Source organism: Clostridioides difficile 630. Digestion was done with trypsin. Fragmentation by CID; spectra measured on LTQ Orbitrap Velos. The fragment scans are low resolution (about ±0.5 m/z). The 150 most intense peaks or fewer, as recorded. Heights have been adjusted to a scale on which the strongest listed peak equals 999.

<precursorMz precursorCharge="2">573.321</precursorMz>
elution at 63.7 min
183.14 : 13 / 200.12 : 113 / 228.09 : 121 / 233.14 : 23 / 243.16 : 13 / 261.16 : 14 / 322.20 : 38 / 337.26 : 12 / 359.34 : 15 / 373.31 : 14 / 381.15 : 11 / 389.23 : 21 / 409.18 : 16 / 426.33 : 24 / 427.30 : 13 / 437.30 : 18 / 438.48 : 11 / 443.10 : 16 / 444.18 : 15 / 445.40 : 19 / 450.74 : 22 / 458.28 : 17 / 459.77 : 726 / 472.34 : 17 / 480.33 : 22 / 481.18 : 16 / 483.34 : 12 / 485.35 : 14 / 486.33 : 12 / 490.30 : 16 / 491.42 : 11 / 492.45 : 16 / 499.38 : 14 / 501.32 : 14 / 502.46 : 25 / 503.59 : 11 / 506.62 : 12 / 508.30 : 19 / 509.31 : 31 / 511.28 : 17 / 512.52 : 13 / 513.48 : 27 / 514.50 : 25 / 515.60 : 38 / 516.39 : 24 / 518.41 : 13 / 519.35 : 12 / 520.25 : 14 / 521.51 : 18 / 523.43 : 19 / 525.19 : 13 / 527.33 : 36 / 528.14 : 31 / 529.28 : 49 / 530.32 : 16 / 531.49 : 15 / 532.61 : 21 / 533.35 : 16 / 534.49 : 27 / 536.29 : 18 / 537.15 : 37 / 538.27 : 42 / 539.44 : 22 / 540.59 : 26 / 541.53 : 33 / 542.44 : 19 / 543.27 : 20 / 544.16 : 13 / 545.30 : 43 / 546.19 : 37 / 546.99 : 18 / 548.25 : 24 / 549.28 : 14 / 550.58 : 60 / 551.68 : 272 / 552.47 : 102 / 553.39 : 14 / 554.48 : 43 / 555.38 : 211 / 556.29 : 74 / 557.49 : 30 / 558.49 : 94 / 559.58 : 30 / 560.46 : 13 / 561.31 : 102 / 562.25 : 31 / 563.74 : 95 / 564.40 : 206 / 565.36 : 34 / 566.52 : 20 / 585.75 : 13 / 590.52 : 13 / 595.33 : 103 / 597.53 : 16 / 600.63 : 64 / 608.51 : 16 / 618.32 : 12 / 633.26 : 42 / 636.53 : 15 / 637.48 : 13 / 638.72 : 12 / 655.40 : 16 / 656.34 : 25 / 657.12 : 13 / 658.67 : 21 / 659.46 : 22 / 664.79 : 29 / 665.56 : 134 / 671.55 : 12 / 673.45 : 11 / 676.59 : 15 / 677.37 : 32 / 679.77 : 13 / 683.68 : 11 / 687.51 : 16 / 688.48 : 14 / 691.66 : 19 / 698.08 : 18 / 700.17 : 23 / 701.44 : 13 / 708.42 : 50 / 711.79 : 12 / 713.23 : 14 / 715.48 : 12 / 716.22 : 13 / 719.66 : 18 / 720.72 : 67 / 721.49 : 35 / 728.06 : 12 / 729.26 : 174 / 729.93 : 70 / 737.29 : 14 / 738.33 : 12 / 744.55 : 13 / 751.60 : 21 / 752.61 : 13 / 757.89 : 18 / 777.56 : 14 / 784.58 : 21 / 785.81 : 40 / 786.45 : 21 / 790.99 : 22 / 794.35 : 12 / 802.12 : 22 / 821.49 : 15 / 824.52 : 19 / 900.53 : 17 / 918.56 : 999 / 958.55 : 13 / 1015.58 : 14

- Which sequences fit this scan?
  1. NIPILGTDFR [secure, 99%]

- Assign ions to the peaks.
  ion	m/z
a2	200.12
b2	228.09
y2	322.20
y8^2+	459.77
y4	538.27
prec-H2O^2+	564.40
y5	595.33
y6	708.42
y8	918.56

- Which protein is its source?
  Carbamoyl phosphate synthase large chain (carB1, Q181J0), residues 653 to 662.

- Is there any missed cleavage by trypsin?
  Zero missed sites.

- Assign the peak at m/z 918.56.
  Identity of m/z 918.56: y8 - the last 8 residues (PILGTDFR), charge 1+.

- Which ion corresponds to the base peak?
  For m/z 918.56, the assignment is y8: the last 8 residues (PILGTDFR), charge 1+.